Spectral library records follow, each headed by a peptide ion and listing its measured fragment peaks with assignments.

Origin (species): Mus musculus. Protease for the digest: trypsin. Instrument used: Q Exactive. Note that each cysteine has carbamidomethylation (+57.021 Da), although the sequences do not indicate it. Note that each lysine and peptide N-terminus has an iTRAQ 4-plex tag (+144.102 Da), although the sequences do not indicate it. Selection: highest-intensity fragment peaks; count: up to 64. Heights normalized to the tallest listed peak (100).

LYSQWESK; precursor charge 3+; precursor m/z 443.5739
159.092,"100" W immonium
421.257,"87" b2
378.247,"83" y2
145.108,"75" intact tag
329.185,"65"
143.103,"60"
552.298,"58"
143.109,"58"
134.045,"54"
291.215,"53" y1
258.193,"51" b1
216.146,"41"
130.065,"37"
175.119,"37"
329.230,"37"
245.077,"35"
489.280,"34" y3-H2O
524.303,"30"
416.262,"29"
102.055,"28" E immonium
507.290,"26" y3
315.214,"25"
623.335,"23"
244.177,"21"
525.314,"21"
230.198,"19" a1
636.346,"18" b4
110.071,"18"
188.151,"15"
136.076,"15" Y immonium
232.140,"15"
618.336,"14" b4-H2O
216.182,"12"
170.060,"12"
331.172,"12"
415.281,"12"
301.190,"11"
120.081,"11"
347.196,"11"
104.053,"10"
389.206,"10"
584.317,"10"
227.066,"10"
301.236,"9"
132.081,"9"
269.107,"8"
158.092,"8"
693.369,"8" y4
372.272,"7"
145.114,"7"
259.152,"7"
346.257,"7"
187.087,"7"
603.304,"6"
743.480,"6"
199.071,"6"
393.262,"6" a2
173.092,"6"
201.087,"6"
630.320,"5"
493.253,"5"
465.258,"5"
171.076,"5"
487.336,"5"
ID confidence: 99%